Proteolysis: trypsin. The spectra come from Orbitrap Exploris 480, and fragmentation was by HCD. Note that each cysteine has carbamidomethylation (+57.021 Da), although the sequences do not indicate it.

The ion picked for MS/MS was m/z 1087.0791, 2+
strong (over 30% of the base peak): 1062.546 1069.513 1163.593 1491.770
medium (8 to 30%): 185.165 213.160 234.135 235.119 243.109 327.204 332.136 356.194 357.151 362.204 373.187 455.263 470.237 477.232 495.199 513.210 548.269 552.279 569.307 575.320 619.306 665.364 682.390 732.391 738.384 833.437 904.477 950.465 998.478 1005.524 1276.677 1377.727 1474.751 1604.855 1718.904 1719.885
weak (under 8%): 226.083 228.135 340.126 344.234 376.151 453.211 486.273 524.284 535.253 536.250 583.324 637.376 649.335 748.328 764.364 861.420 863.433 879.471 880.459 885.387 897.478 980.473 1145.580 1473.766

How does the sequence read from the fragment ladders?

From precursor m/z 1087.0791 and charge 2+, the neutral mass comes to 2172.144 Da.

We read the y series from the C-terminus, starting from water plus a proton (19.018):
y? 362.204: +343.186 = an unassigned stretch
y? 477.232: +115.028 = D
y? 548.269: +71.037 = A
y? 619.306: +71.037 = A
y? 732.391: +113.085 = L/I
y? 833.437: +101.046 = T
y? 904.477: +71.040 = A
y? 1005.524: +101.047 = T
y? 1062.546: +57.022 = G
y? 1163.593: +101.047 = T
y? 1276.677: +113.084 = L/I
y? 1377.727: +101.050 = T
y? 1491.770: +114.043 = N
y? 1604.855: +113.085 = L/I
y? 1718.904: +114.049 = N
Whole peptide (MH+) minus the last y ion: 454.25 = an unassigned stretch

b ladder (N-terminus first), start = proton (1.007):
b2 213.160: +212.153 = tentatively L/I + V, order unknown
b3 327.204: +114.044 = N
b4 455.263: +128.059 = Q
b5 569.307: +114.044 = N
b6 682.390: +113.083 = L/I
b8 897.478: +215.088 = tentatively N + T, or Q + S, order unknown

What the steps support is [212.153]NQNLNTLTGTATLAAD[343.186]; they leave the rest open. Leu and Ile weigh the same, so both are written L.

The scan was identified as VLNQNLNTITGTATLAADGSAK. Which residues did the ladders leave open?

212.153 Da is VL, whose residues add up to 212.152.
343.186 Da is GSAK, whose residues add up to 343.186.
The peptide's calculated mass is 2172.139 Da.

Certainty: 0.99
Peak labels: 185.165 a2 | 213.160 b2 | 228.135 internal LN | 243.109 internal NQ | 327.204 b3 | 356.194 internal LNQ | 357.151 internal NQN | 362.204 y4 | 455.263 b4 | 470.237 internal LNQN | 477.232 y5 | 548.269 y6 | 552.279 b5-NH3 | 569.307 b5 | 619.306 y7 | 665.364 b6-NH3 | 682.390 b6 | 732.391 y8 | 833.437 y9 | 879.471 b8-H2O | 880.459 b8-NH3 | 897.478 b8 | 904.477 y10 | 1005.524 y11 | 1062.546 y12 | 1145.580 y13-H2O | 1163.593 y13 | 1276.677 y14 | 1377.727 y15 | 1473.766 y16-H2O | 1474.751 y16-NH3 | 1491.770 y16 | 1604.855 y17 | 1718.904 y18